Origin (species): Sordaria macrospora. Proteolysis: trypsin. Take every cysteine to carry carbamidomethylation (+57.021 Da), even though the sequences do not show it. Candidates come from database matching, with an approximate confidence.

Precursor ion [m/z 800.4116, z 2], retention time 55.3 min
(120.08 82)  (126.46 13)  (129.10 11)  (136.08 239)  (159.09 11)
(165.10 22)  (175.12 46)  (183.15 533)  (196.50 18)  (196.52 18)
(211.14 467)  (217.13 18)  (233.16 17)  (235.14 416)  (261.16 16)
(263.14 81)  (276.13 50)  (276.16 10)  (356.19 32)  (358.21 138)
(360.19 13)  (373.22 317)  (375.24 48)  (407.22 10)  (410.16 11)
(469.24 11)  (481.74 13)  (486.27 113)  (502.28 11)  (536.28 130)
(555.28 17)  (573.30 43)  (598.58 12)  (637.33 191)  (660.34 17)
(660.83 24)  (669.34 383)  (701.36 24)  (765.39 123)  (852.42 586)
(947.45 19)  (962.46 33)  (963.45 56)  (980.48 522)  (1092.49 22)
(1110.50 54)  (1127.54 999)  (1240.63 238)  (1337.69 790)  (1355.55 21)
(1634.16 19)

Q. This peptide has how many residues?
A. 13 amino acid residues.

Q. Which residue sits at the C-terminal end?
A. Arginine, symbol R.

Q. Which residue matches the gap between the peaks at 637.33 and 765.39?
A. Subtraction gives 128.06, which matches the residue mass of glutamine (Q) (128.06).

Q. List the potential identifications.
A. YVPLFQSQTYPTR, 99%

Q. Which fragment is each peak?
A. 175.12 [y1], 276.16 [y2], 373.22 [y3], 536.28 [y4], 637.33 [y5], 765.39 [y6], 852.42 [y7], 980.48 [y8], 1127.54 [y9], 1240.63 [y10], 1337.69 [y11], 669.34 [y11^2+], 263.14 [b2], 360.19 [b3], 356.19 [y3-NH3], 962.46 [y8-H2O], 963.45 [y8-NH3], 481.74 [y8-H2O^2+], 1110.50 [y9-NH3], 660.34 [y11-H2O^2+], 660.83 [y11-NH3^2+], 235.14 [a2], 183.15 [int PL-CO], 211.14 [int PL], 233.16 [int LF-CO], 261.16 [int LF], 276.13 [int FQ], 358.21 [int PLF], 486.27 [int PLFQ], 573.30 [int PLFQS], 701.36 [int PLFQSQ], 120.08 [imm(F)], 136.08 [imm(Y)]

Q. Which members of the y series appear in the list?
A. y1, y2, y3, y4, y5, y6, y7, y8, y9, y10 and y11.

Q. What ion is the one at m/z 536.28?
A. Identity of m/z 536.28: y4 - the last 4 residues (YPTR), charge 1+.